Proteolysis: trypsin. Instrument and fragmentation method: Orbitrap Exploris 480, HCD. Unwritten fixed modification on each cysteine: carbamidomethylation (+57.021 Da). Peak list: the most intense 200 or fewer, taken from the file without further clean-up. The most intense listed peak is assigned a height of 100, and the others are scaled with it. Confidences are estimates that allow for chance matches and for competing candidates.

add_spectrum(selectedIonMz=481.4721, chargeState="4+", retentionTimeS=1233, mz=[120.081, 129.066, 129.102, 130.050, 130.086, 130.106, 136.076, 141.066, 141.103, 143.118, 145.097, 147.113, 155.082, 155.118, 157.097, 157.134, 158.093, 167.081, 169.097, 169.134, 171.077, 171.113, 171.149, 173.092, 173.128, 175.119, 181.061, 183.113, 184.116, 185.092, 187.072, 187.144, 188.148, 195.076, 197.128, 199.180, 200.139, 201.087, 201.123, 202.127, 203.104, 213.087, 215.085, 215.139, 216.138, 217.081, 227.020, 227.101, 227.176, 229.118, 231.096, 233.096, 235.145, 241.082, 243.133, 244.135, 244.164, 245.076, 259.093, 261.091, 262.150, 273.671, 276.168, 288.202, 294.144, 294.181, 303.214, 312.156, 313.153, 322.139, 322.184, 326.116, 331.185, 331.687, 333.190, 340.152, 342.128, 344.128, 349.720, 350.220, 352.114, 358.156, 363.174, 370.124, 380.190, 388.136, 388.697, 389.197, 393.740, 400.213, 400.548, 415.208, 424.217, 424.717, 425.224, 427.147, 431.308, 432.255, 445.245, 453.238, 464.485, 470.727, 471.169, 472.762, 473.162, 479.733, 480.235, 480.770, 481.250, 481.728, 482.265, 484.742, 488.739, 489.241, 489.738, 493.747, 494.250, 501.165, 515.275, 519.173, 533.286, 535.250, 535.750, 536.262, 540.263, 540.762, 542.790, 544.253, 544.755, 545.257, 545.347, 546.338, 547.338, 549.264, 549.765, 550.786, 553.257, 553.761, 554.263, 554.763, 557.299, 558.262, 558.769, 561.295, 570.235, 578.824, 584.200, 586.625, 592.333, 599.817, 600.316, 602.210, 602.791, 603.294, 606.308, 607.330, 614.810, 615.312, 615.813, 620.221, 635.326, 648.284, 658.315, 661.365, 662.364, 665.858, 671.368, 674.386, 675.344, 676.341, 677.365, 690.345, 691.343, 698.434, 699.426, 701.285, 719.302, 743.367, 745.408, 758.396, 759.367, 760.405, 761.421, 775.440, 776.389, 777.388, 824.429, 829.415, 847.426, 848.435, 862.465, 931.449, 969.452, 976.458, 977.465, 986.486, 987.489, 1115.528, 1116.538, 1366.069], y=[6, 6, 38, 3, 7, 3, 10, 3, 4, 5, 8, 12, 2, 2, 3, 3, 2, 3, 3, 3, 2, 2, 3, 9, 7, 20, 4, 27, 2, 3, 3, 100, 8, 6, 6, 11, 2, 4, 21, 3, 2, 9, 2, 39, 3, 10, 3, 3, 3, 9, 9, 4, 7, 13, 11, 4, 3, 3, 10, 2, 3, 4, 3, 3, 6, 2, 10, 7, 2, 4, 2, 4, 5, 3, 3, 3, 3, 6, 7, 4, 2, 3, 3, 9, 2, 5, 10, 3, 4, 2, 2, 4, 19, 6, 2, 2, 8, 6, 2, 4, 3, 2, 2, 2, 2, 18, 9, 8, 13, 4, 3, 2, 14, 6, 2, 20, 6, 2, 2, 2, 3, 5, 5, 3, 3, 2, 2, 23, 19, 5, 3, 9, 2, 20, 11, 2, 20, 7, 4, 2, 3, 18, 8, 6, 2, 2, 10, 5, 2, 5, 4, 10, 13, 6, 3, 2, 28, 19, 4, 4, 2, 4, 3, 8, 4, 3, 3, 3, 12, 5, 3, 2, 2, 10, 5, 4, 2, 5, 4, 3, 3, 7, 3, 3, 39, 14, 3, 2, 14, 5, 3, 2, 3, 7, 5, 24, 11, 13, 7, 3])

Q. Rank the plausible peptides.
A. EEEMTVVEEADDDKKR (near certain)

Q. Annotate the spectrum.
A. y6 = 776.389, y9-18^2+ = 544.253, y9^2+ = 553.257, y1 = 175.119, y9-18^2+ M+1 = 544.755, y7^2+ = 424.217, y8-18^2+ = 479.733, y8^2+ = 488.739, y7 = 847.426, y6 M+1 = 777.388, b2-18 = 241.082, y10^2+ = 602.791, b5-18 = 602.210, y2 = 303.214, b2 = 259.093, y6^2+ = 388.697, b3-18 = 370.124, y8-18^2+ M+1 = 480.235, a2 = 231.096, y4 = 546.338, y5 = 661.365, y3 = 431.308, y8 = 976.458, y9^2+ M+1 = 553.761, y8^2+ M+1 = 489.241, y7^2+ M+1 = 424.717, y10^2+ M+1 = 603.294, y5^2+ = 331.185, b3 = 388.136, y8 M+1 = 977.465, y9-18^2+ M+2 = 545.257, y7 M+1 = 848.435, b6-18 = 701.285, b5 = 620.221, y4^2+ = 273.671, y5 M+1 = 662.364, y9^2+ M+2 = 554.263, y7-18^2+ = 415.208, y6-17 = 759.367, y6^2+ M+1 = 389.197, y5^2+ M+1 = 331.687, y5-18^2+ = 322.184, b4-18 = 501.165, y4 M+1 = 547.338, y1-17 = 158.093, y7-18 = 829.415, y8^2+ M+2 = 489.738, y9^2+ M+3 = 554.763, b4 = 519.173, y6-17^2+ = 380.190

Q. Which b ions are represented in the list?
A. b2, b3, b4 and b5.

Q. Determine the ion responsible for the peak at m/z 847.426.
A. m/z 847.426 corresponds to y7, i.e. the last 7 residues (ADDDKKR), charge 1+.

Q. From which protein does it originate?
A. Beta-catenin-like protein 1 (CTNNBL1, Q8WYA6), residues 43 to 58.

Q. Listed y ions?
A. y1, y2, y3, y4, y5, y6, y7, y8, y9 and y10.